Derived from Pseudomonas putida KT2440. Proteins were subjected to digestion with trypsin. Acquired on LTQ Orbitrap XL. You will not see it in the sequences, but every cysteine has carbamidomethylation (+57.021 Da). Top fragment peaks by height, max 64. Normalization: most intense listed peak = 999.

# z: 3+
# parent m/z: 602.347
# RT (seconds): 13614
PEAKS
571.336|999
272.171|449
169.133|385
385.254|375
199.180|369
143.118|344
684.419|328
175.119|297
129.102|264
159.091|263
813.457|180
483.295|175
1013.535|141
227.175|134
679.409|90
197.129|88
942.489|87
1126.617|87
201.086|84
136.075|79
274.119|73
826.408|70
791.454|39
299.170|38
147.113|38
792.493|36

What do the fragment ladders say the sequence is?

For precursor m/z 602.347 and charge 3+: neutral mass 1804.019 Da.

y ladder from the C-terminus, baseline water + proton = 19.018:
y1 175.119: +156.101 = R
y2 272.171: +97.052 = P
y3 385.254: +113.083 = L/I
y4 571.336: +186.082 = W
y5 684.419: +113.083 = L/I
y6 813.457: +129.038 = E
y7 942.489: +129.032 = E
y8 1013.535: +71.046 = A
y9 1126.617: +113.082 = L/I
Gap between the last y ion and the whole peptide (MH+): 678.41 = a gap (residues unknown)

b series, read from the N-terminus, beginning at a proton (1.007):
b2 227.175: +226.168 = a gap consistent with L/I + L/I
b? 483.295: +256.120 = a gap consistent with Q + Q
b? 679.409: +196.114 = maybe P + V; order not shown
b? 792.493: +113.084 = L/I

Sequence with mass gaps: [226.168][256.120][196.114]LAEELWLPR. Each L may be isoleucine.

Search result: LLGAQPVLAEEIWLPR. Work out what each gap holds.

- LL: calculated 226.168, observed 226.168
- GAQ: calculated 256.117, observed 256.120
- PV: calculated 196.121, observed 196.114
The peptide's calculated mass is 1804.025 Da.

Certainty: firm, 99%
Marked peaks: y1+ = 175.119, y2+ = 272.171, y3+ = 385.254, y4+ = 571.336, y5+ = 684.419, y6+ = 813.457, y7+ = 942.489, y8+ = 1013.535, y9+ = 1126.617, b2+ = 227.175, b5+ = 483.295, b7+ = 679.409, b8+ = 792.493, a2+ = 199.180, int(PV-CO) = 169.133, int(PV) = 197.129, int(AE) = 201.086, imm(W) = 159.091